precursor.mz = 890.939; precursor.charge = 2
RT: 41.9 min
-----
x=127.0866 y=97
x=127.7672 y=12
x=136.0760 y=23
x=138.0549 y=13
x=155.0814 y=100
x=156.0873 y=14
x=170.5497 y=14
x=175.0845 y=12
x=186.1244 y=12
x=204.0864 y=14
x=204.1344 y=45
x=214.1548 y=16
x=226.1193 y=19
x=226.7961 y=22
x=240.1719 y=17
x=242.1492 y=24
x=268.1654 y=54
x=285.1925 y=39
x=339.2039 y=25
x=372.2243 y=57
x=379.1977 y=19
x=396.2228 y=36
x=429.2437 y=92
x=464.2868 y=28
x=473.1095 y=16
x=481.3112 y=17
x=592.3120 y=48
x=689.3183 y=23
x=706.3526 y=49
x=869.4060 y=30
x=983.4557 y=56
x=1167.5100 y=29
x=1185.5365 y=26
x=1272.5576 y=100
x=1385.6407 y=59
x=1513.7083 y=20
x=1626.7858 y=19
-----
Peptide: GPLQLSW(+15.99)NYNYGPAGK (highly likely, 90%)
Modifications: oxidation on W7 | Calculated mass: 1779.8580 Da | Cleavages seen: 12 of 15 | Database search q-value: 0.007 | Residues whose order the peaks leave open: G1-P2, P13-A14, G15-K16
What each peak is:
127.0866: a2
136.0760: immonium Y
155.0814: b2
186.1244: y2-H2O
204.1344: y2
214.1548: LQ-CO internal
226.1193: GPA internal
240.1719: a3
242.1492: LQ internal
268.1654: b3
339.2039: PLQ internal
372.2243: y4
379.1977: b4-NH3
396.2228: b4
429.2437: y5
592.3120: y6
689.3183: y7-NH3
706.3526: y7
869.4060: y8
983.4557: y9
1185.5365: y10
1272.5576: y11
1385.6407: y12
1513.7083: y13
1626.7858: y14

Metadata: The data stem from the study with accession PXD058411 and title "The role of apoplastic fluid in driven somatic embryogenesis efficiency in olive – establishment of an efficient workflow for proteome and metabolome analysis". The sample is from Olea europaea subsp. europaea. Sample conditions: strain: cultivar Galega vulgar, embryogenic line; material: conditioned culture medium (secretome). The proteins had been digested by trypsin. Mass spectrometer used: Orbitrap Exploris 240.